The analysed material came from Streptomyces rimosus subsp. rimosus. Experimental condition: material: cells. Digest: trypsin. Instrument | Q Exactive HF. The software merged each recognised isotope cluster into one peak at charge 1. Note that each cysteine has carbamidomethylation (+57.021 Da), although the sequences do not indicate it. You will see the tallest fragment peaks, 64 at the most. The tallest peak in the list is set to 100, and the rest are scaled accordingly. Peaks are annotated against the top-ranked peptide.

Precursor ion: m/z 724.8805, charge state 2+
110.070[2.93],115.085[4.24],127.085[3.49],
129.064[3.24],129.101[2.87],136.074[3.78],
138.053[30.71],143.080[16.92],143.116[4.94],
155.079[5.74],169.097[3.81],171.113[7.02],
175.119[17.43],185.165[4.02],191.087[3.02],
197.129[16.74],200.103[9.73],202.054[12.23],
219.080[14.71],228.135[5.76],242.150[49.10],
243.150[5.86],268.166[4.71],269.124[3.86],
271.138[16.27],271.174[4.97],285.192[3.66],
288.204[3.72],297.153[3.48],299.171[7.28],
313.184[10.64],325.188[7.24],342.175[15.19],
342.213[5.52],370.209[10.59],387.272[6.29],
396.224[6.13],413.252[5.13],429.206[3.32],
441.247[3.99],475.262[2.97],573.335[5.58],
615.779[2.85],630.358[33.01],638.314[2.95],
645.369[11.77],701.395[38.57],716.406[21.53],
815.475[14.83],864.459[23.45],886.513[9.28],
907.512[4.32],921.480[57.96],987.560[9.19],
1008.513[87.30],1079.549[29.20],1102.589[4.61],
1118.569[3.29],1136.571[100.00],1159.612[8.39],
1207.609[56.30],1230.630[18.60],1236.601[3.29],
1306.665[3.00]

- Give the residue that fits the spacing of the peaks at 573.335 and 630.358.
  gap=57.023; residue=glycine (G); residue mass=57.021

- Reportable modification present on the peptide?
  Nope.

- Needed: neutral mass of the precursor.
  In daltons, 1447.746, from (m/z − 1.00728) × 2.

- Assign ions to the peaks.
  175.119 y1
288.204 y2
387.272 y3
573.335 y5
630.358 y6
701.395 y7
864.459 y8
921.480 y9
1008.513 y10
1079.549 y11
1136.571 y12
1207.609 y13
1306.665 y14
143.080 b2
242.150 b3
313.184 b4
370.209 b5
441.247 b6
271.174 y2-NH3
1118.569 y12-H2O
115.085 a2
285.192 a4
342.213 a5
413.252 a6
171.113 internal-AV
200.103 internal-AGA
228.135 internal-VAG
299.171 internal-AVAG
136.074 imm(Y)

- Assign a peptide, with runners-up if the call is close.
  AAVAGASGYAGGEVLR (firm, 99%)

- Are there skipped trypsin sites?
  No, none.

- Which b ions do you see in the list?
  b2, b3, b4, b5 and b6.